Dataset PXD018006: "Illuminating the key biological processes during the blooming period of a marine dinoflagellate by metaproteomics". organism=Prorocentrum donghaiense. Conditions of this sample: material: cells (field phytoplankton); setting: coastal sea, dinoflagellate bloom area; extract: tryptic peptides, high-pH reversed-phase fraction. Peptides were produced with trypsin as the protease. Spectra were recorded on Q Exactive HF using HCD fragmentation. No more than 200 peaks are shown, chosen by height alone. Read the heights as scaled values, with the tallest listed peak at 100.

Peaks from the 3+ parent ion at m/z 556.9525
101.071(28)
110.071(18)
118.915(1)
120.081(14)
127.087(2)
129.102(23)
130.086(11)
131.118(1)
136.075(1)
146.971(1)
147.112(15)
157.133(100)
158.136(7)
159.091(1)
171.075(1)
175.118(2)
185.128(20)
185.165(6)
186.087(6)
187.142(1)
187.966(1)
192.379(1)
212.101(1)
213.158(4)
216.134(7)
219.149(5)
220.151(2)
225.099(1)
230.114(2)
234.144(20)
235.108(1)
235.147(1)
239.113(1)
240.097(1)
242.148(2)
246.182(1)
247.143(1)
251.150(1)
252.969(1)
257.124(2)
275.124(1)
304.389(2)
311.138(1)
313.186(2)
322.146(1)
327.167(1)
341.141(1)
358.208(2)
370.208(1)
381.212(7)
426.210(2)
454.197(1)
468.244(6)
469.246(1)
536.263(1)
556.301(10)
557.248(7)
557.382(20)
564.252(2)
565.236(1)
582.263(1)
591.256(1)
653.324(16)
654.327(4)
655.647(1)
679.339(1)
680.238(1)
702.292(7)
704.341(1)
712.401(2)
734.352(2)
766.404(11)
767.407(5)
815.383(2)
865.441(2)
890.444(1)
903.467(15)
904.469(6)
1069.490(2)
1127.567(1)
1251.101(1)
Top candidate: AIQGATSHHLGQSFSK (99%)
Modifications: none | Matched intensity: 76% | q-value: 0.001 | Measured neutral mass: 1667.836 Da
Ion assignments:
- Q immonium, 101.071
- H immonium, 110.071
- F immonium, 120.081
- y1-H2O, 129.102
- y1-NH3, 130.086
- y1, 147.112
- a2, 157.133
- a2 13C, 158.136
- b2, 185.128
- int. QG, 186.087
- int. GAT-H2O, 212.101
- y2-H2O, 216.134
- int. SH, 225.099
- int. GAT, 230.114
- y2, 234.144
- int. SF, 235.108
- y2 13C, 235.147
- int. IQ, 242.148
- int. HL, 251.150
- int. QGA, 257.124
- int. HH, 275.124
- b3, 313.186
- y6²⁺, 327.167
- b4, 370.208
- y3, 381.212
- y4, 468.244
- y4 13C, 469.246
- y6, 653.324
- y6 13C, 654.327
- y14-NH3²⁺, 734.352
- y7, 766.404
- y7 13C, 767.407
- y8, 903.467
- y8 13C, 904.469
- y10, 1127.567